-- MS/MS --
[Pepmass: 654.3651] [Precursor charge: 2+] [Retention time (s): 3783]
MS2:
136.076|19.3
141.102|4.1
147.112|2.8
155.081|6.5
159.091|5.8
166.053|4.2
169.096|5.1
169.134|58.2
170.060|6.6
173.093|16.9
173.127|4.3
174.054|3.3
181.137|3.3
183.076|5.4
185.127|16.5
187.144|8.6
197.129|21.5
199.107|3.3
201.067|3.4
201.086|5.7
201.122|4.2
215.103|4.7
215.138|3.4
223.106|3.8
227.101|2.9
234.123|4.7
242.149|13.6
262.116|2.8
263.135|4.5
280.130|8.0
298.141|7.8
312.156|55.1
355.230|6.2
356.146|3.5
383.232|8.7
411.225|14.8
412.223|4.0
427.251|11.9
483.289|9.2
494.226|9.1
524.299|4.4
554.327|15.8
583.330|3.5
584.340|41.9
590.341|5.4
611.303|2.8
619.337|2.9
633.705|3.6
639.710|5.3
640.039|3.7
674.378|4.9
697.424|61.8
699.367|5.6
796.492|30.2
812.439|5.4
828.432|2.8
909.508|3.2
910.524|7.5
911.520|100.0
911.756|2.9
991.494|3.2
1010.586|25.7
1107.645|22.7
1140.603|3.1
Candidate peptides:
1. EAPVDVLTQIGR[Label:13C(6)15N(4)] | 99%
PTMs: a heavy SILAC label on R12
Theoretical neutral mass: 1306.7120 Da
Error: +2.8 ppm
Intensity explained: 76%
Cleavages seen: 10 of 11
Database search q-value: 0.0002
Source protein: Voltage-gated monoatomic cation channel TMEM109 (TMEM109, Q9BVC6)
Protein positions: 48-59
Protein's organism: Homo sapiens
Measured neutral mass: 1306.716 Da
Identified fragments:
mz,ion
185.127,y1
242.149,y2
355.230,y3
483.289,y4
584.340,y5
697.424,y6
796.492,y7
911.520,y8
1010.586,y9
1107.645,y10
554.327,y10 2+
201.086,b2
298.141,b3
611.303,b6
183.076,b2-H2O
280.130,b3-H2O
494.226,b5-H2O
173.093,a2
141.102,internal AP-CO
169.096,internal AP
169.134,internal PV-CO
187.144,internal LT-CO
197.129,internal PV
215.103,internal VD
215.138,internal LT
312.156,internal PVD
411.225,internal PVDV

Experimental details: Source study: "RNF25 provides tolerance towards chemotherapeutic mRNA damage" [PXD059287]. The sample under study is from Homo sapiens. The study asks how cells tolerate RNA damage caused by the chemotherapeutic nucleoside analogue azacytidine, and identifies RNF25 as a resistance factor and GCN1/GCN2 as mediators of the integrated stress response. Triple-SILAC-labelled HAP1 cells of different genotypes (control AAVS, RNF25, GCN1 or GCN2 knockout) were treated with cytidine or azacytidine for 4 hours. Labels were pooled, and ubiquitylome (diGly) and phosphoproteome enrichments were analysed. Sample conditions: strain: HAP1; material: cells; dose: 5 µM; time: 4 hours; extract: diGly (ubiquitin remnant) peptide enrichment. Digest: trypsin. Fragmentation by HCD; spectra measured on Q Exactive Plus.